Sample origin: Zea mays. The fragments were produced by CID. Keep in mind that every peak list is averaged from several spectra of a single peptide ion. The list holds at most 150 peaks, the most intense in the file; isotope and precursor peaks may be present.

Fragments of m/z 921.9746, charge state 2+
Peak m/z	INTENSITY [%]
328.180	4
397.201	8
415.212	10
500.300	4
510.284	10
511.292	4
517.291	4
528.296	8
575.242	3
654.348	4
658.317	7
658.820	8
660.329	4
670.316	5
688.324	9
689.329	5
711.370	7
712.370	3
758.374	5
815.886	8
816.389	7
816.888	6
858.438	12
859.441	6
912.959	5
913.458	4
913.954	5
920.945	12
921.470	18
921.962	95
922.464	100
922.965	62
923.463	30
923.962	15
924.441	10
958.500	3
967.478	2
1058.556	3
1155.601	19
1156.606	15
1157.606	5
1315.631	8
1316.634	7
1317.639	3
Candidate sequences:
1. IVDSIC[+57.0215]PTVFGHQEIK: 0.99
Bond coverage: 10 of 15
Stretches of unproven order: I1-V2, T8-V9, Q13-K16
Peak identities:
b3: 328.180
b4-H2O: 397.201
b4: 415.212
a5: 500.300
b5-H2O: 510.284
b5-H2O isotope: 511.292
y4: 517.291
b5: 528.296
y5: 654.348
y11++: 658.317
y11++ isotope: 658.820
a6: 660.329
b6-H2O: 670.316
b6: 688.324
b6 isotope: 689.329
y6: 711.370
y6 isotope: 712.370
y13++: 758.374
y14++: 815.886
y14++ isotope: 816.389
y14++ 2nd isotope: 816.888
y7: 858.438
y7 isotope: 859.441
precursor-H2O++: 912.959
precursor-H2O++ isotope: 913.458
precursor-H2O++ 2nd isotope: 913.954
precursor++: 921.962
precursor++ isotope: 922.464
precursor++ 2nd isotope: 922.965
precursor++ 3rd isotope: 923.463
b9-H2O: 967.478
y9: 1058.556
y10: 1155.601
y10 isotope: 1156.606
y10 2nd isotope: 1157.606
y11: 1315.631
y11 isotope: 1316.634
y11 2nd isotope: 1317.639